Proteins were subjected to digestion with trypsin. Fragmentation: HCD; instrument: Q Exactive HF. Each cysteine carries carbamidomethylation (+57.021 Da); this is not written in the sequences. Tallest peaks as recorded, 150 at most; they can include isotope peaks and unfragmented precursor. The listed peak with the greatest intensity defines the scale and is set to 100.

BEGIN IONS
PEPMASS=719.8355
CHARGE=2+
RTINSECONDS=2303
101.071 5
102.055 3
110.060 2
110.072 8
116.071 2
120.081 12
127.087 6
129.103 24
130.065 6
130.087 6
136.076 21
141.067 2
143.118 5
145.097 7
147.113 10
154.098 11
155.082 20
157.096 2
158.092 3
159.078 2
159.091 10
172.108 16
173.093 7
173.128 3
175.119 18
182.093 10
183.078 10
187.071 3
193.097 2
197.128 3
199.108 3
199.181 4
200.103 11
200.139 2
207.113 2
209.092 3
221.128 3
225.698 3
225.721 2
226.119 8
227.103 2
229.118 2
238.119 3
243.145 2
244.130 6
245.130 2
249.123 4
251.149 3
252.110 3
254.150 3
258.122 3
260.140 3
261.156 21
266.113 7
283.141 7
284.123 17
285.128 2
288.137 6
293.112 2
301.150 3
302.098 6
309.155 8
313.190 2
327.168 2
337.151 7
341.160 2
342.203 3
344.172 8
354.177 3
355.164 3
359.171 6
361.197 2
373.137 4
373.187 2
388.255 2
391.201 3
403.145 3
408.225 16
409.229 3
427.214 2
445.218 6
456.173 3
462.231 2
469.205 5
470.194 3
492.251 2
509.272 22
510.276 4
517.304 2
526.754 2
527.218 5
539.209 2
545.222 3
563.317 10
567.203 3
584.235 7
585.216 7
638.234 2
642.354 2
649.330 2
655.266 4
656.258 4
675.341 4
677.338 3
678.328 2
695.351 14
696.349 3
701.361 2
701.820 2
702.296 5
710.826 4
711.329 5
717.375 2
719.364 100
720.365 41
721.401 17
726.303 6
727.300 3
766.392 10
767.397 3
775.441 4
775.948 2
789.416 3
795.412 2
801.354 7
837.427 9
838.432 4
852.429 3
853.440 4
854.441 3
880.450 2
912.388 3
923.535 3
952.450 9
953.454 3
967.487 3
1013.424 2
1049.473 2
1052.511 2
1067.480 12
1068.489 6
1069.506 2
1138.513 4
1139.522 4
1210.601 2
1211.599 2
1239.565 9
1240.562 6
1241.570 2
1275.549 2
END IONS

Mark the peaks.
a1 = 101.071 | Imm-F = 120.081 | y1-18 = 129.103 | y1-17 = 130.087 | int(AT-28) = 145.097 | y1 = 147.113 | int(AT-18) = 155.082 | int(AD-28) = 159.078 | Imm-W = 159.091 | a2 = 172.108 | int(AT) = 173.093 | b2-18 = 182.093 | b2-17 = 183.078 | int(AD) = 187.071 | b2 = 200.103 | int(TF-28) = 221.128 | y2-18 = 243.145 | y2-17 = 244.130 | y2-17 isotope = 245.130 | int(TF) = 249.123 | int(AW) = 258.122 | int(WT-28) = 260.140 | y2 = 261.156 | b3-18 = 283.141 | b3-17 = 284.123 | b3-17 isotope = 285.128 | int(WT) = 288.137 | b3 = 301.150 | int(ADD) = 302.098 | int(AWT-18) = 341.160 | b4-18 = 354.177 | b4-17 = 355.164 | int(AWT) = 359.171 | int(ADDA) = 373.137 | y3-17 = 391.201 | int(TADD) = 403.145 | y3 = 408.225 | y3 isotope = 409.229 | b5-18 = 469.205 | b5-17 = 470.194 | y4-17 = 492.251 | y4 = 509.272 | y4 isotope = 510.276 | b6-18 = 584.235 | b6-17 = 585.216 | b7-18 = 655.266 | b7-17 = 656.258 | y5-18 = 677.338 | y5-17 = 678.328 | y5 = 695.351 | y5 isotope = 696.349 | p-18(2+) = 710.826 | p-18(2+) isotope = 711.329 | b8-18 = 726.303 | y6 = 766.392 | y6 isotope = 767.397 | y7 = 837.427 | y7 isotope = 838.432 | b9-18 = 912.388 | y8 = 952.450 | y8 isotope = 953.454 | b10-18 = 1013.424 | y9-18 = 1049.473 | y9 = 1067.480 | y9 isotope = 1068.489 | y10 = 1138.513 | y10 isotope = 1139.522 | y11 = 1239.565 | y11 isotope = 1240.562 | y11 2nd isotope = 1241.570

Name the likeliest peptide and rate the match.
1. QATADDAAWTFNK (confidence 99%)

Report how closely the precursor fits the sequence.
By calculation the m/z is 719.8335, which means an error of +2.8 ppm.

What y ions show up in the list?
y1, y2, y3, y4, y5, y6, y7, y8, y9, y10 and y11.